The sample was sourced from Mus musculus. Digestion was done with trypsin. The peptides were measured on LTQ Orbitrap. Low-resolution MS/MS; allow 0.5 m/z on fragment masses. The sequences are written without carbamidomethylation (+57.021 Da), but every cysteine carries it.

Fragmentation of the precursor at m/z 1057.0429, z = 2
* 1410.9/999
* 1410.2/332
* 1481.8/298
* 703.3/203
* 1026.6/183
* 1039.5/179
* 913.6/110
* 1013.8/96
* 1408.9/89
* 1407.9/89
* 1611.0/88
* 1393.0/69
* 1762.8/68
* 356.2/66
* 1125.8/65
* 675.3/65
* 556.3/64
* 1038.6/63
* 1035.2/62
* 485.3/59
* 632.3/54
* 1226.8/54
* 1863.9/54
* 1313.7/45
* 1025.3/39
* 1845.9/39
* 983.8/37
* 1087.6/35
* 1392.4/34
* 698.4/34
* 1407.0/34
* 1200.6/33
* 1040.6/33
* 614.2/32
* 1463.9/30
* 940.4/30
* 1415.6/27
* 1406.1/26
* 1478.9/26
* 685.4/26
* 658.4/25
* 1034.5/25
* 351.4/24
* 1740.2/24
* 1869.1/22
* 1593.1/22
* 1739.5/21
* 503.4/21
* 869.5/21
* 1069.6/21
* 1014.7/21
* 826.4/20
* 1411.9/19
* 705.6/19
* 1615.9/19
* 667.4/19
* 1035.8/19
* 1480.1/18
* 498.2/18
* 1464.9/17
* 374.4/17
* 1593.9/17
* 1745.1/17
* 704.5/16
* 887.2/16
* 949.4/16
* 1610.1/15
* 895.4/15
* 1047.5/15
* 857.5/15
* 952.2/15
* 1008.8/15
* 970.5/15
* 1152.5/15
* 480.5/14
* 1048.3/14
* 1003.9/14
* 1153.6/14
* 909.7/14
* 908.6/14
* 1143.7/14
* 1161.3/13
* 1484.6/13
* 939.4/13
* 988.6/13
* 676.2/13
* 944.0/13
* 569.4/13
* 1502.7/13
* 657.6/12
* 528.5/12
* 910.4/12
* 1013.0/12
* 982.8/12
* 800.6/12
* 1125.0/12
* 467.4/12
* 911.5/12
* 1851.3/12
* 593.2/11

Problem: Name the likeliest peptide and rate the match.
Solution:
1. FPEEEAPSTVLSQSLFTPK(+6) | 99%

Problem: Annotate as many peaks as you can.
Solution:
1410.9: y_13
1481.8: y_14
703.3: b_6
1026.6: y_9
913.6: y_8
1611.0: y_15
1762.8: b_16
356.2: b_3-H2O
1125.8: y_10
675.3: a_6
485.3: b_4-H2O
632.3: b_5
1226.8: y_11
1863.9: b_17
1313.7: y_12
1845.9: b_17-H2O
983.8: y_18²⁺
1087.6: b_10
698.4: y_6
1200.6: b_11
614.2: b_5-H2O
1463.9: y_14-H2O
1415.6: b_13
685.4: b_6-H2O
351.4: y_3
1869.1: y_17
503.4: b_4
869.5: b_8-H2O
1069.6: b_10-H2O
1411.9: y_13 13C
1615.9: b_15